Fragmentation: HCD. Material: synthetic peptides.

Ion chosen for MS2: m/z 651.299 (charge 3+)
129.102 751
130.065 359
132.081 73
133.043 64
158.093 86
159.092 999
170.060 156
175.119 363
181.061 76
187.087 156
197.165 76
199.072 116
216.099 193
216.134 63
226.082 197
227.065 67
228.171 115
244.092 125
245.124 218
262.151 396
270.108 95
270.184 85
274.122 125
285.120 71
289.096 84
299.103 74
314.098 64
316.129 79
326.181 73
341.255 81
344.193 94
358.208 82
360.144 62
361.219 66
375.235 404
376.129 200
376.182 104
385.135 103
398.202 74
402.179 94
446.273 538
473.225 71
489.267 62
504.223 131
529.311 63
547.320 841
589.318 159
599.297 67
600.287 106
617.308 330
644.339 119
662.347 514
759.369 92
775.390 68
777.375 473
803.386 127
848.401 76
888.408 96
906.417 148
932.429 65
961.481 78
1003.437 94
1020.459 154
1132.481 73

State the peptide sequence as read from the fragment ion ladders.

Converting the precursor at m/z 651.299 (3+) to neutral mass gives 1950.875 Da.

Starting from water plus a proton (19.018), the y series reads from the C-terminus:
y1 175.119: +156.101 = R
y2 262.151: +87.032 = S
y3 375.235: +113.084 = L/I
y4 446.273: +71.038 = A
y5 547.320: +101.047 = T
y6 662.347: +115.027 = D
y7 777.375: +115.028 = D
y8 906.417: +129.042 = E
y9 1020.459: +114.042 = N
Last y ion to whole peptide (MH+): 931.42 = a gap (residues unknown)

Stepping through the b ions from the N-terminus, beginning from a proton (1.007):
b2 216.134: +215.127 = a gap consistent with K + S
b3 344.193: +128.059 = Q
b4 504.223: +160.030 = C(+57.02)
b5 617.308: +113.085 = L/I
b6 803.386: +186.078 = W
b7 932.429: +129.043 = E

The steps fix {215.127}QC[Carbamidomethyl]LWENEDDTALSR, where a mass stands for residues that they leave open. I and L are not distinguished.

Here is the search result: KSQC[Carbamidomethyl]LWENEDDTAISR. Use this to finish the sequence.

The gap of 215.127 is KS, calculated 215.127.
Whole peptide: calculated 1950.874 Da, measured 1950.875.

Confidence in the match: secure, 99%
Fragment ions: 133.043 (immonium C(cam)), 158.093 (y1-17), 159.092 (immonium W), 175.119 (y1), 216.099 (internal SQ), 216.134 (b2), 226.082 (internal EN-18), 244.092 (internal EN), 245.124 (y2-17), 262.151 (y2), 274.122 (internal C[Carbamidomethyl]L), 289.096 (internal QC[Carbamidomethyl]), 316.129 (internal WE), 326.181 (b3-18), 344.193 (b3), 358.208 (y3-17), 375.235 (y3), 376.129 (internal SQC[Carbamidomethyl]), 402.179 (internal QC[Carbamidomethyl]L), 446.273 (y4), 504.223 (b4), 529.311 (y5-18), 547.320 (y5), 599.297 (b5-18), 600.287 (b5-17), 617.308 (b5), 644.339 (y6-18), 662.347 (y6), 759.369 (y7-18), 775.390 (a6), 777.375 (y7), 803.386 (b6), 888.408 (y8-18), 906.417 (y8), 932.429 (b7), 1003.437 (y9-17), 1020.459 (y9), 1132.481 (y10-17)